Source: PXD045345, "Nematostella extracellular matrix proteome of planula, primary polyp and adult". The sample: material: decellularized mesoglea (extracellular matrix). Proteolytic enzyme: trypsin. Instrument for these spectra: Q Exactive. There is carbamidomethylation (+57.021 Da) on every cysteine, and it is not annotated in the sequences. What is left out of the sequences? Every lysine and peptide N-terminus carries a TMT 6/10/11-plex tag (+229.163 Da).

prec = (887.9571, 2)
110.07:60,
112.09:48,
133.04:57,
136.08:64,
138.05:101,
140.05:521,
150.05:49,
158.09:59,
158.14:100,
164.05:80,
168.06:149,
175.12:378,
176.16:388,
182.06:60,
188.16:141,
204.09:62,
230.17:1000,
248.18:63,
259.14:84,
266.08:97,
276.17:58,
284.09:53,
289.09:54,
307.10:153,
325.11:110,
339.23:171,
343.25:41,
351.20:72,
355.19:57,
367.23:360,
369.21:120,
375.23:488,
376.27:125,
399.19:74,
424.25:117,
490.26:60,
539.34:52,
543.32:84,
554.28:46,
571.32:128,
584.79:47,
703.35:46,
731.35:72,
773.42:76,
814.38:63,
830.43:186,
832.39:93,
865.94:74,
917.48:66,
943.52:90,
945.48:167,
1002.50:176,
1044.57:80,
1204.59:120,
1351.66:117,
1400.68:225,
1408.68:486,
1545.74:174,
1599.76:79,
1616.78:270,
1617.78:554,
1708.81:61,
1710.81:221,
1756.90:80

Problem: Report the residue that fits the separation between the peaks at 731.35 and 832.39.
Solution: Observed difference: 101.04. Matching residue: threonine (T). Residue mass: 101.05.

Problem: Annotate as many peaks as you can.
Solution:
110.07	imm. H
112.09	imm. R-NH3
133.04	imm. C(cam)
158.09	y1-NH3
175.12	y1
230.17	whole tag
259.14	y2-NH3
276.17	y2
339.23	a1
355.19	internal LGPS
367.23	b1
375.23	y3
399.19	internal PSVD
424.25	b2
490.26	y4
543.32	a3
571.32	b3
584.79	b9-H2O++
703.35	a4
731.35	b4
773.42	y7
814.38	b5-H2O
830.43	y8
832.39	b5
917.48	a6
943.52	y9
945.48	b6
1002.50	b7
1044.57	y10
1204.59	y11
1351.66	y12
1400.68	b11
1408.68	y13

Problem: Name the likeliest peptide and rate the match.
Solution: HGFCTLGPSVDVTR - near certain, 99%

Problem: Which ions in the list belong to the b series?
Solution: b1, b2, b3, b4, b5, b6, b7 and b11.

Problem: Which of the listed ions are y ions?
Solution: y1, y2, y3, y4, y7, y8, y9, y10, y11, y12 and y13.